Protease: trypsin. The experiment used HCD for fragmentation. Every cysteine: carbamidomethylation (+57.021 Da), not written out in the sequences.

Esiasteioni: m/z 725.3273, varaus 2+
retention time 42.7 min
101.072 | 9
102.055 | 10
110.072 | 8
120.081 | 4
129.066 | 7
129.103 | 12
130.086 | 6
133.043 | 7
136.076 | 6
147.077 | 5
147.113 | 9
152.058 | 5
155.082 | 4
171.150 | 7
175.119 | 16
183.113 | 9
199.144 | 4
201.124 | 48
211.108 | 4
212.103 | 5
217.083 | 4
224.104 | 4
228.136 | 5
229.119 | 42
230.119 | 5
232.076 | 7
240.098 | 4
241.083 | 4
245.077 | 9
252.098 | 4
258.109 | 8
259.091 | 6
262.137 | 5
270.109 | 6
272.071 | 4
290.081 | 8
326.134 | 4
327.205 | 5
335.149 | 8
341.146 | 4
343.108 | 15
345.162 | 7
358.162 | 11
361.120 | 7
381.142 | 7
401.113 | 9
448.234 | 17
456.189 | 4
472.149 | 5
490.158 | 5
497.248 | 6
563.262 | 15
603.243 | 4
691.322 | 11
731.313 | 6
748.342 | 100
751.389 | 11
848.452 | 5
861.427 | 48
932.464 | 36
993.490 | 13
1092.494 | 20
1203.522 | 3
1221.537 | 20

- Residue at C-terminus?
  R, that is, arginine.

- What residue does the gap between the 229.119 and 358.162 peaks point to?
  The step is 129.043; glutamate (E) has residue mass 129.043 and matches it.

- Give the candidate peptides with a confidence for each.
  1. VEECALGQDLCR - 99%

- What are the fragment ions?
  101.072: imm. Q | 102.055: imm. E | 133.043: imm. C(cam) | 175.119: y1 | 201.124: a2 | 211.108: b2-H2O | 229.119: b2 | 232.076: int CA | 241.083: int EE-H2O | 259.091: int EE | 272.071: int EC-H2O | 290.081: int EC | 335.149: y2 | 343.108: int ECA-H2O | 345.162: int CAL | 358.162: b3 | 361.120: int ECA | 448.234: y3 | 490.158: int EECA | 563.262: y4 | 691.322: y5 | 731.313: y6-NH3 | 748.342: y6 | 861.427: y7 | 932.464: y8 | 1092.494: y9 | 1203.522: y10-H2O | 1221.537: y10

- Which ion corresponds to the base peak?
  m/z 748.342 is identified as y6, representing the last 6 residues (GQDLCR), charge 1+.

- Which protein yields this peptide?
  Urokinase plasminogen activator surface receptor (PLAUR, Q03405), residues 36 to 47.

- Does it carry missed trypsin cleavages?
  No site was missed.